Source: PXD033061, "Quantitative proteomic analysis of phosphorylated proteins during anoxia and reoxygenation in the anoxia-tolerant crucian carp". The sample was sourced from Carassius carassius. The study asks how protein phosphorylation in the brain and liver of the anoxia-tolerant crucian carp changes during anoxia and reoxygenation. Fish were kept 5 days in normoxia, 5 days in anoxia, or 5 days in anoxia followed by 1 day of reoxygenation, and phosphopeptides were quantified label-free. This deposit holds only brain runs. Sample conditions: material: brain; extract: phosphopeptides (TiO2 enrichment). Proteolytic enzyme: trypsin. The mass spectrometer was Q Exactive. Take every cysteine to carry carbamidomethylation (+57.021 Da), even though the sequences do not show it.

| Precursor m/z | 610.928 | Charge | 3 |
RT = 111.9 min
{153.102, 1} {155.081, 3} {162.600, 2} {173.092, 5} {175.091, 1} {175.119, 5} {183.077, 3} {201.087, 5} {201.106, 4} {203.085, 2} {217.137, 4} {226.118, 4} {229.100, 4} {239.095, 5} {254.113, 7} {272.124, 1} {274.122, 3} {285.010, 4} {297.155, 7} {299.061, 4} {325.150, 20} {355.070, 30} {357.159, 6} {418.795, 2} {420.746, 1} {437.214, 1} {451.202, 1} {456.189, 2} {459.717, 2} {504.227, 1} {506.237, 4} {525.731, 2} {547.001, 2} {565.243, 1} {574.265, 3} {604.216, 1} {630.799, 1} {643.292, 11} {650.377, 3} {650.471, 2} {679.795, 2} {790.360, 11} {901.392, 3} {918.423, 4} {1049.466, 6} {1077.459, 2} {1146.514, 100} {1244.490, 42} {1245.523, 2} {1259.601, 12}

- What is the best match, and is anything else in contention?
  1) EAAAMLPMQFHS(+79.97)FDR (confidence 99%)

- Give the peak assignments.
  175.119 -> y1; 437.214 -> y3; 604.216 -> y4; 1244.490 -> y9; 201.087 -> b2; 272.124 -> b3; 506.237 -> y4-H3PO4; 643.292 -> y5-H3PO4; 790.360 -> y6-H3PO4; 918.423 -> y7-H3PO4; 459.717 -> y7-H3PO4++; 1049.466 -> y8-H3PO4; 1146.514 -> y9-H3PO4; 1259.601 -> y10-H3PO4; 183.077 -> b2-H2O; 254.113 -> b3-H2O; 325.150 -> b4-H2O; 456.189 -> b5-H2O; 173.092 -> a2; 175.091 -> AM-CO internal; 201.106 -> PM-CO internal; 203.085 -> AM internal; 229.100 -> PM internal; 274.122 -> AAM internal; 357.159 -> PMQ internal; 504.227 -> PMQF internal

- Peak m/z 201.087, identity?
  That peak, m/z 201.087, is b2: the first 2 residues (EA), charge 1+.